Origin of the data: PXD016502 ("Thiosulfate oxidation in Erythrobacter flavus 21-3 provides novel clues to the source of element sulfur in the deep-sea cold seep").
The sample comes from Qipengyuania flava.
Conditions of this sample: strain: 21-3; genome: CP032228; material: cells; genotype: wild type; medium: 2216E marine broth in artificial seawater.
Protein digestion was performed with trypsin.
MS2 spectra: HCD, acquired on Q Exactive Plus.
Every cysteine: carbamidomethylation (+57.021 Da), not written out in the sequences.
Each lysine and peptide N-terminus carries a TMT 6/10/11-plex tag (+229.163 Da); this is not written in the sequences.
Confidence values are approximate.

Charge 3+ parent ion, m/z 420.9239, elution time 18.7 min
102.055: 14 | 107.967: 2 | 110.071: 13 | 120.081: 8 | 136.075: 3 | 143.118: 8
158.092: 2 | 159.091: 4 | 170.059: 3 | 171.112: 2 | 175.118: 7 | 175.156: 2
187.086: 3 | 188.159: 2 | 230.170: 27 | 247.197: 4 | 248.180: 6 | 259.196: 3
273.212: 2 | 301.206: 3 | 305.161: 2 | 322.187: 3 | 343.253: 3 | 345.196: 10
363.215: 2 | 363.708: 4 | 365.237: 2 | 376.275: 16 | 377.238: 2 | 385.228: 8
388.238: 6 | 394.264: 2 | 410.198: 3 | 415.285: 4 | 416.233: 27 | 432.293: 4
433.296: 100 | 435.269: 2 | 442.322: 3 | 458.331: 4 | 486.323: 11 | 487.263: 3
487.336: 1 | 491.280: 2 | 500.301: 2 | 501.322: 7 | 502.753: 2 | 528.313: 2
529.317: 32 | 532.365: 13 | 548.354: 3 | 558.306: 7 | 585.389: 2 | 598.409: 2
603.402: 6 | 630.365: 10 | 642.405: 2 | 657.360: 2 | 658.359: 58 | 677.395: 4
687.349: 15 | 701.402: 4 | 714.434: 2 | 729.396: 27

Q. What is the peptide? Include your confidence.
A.
1. DALEAVGK: 0.99

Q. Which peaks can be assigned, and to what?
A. y1 (376.28), y2 (433.30), y3 (532.37), y4 (603.40), b1 (345.20), b2 (416.23), b3 (529.32), b4 (658.36), b5 (729.40), y2-H2O (415.29), y4-H2O (585.39), y5-H2O (714.43), a2 (388.24), a3 (501.32), a4 (630.37), a5 (701.40), internal AV-CO (143.12), internal AV (171.11), immonium E (102.06), whole tag (230.17)

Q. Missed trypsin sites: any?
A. Missed cleavages: none.

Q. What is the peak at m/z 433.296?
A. Identity of m/z 433.296: y2 - the last 2 residues (GK), charge 1+.

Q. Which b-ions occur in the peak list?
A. b1, b2, b3, b4 and b5.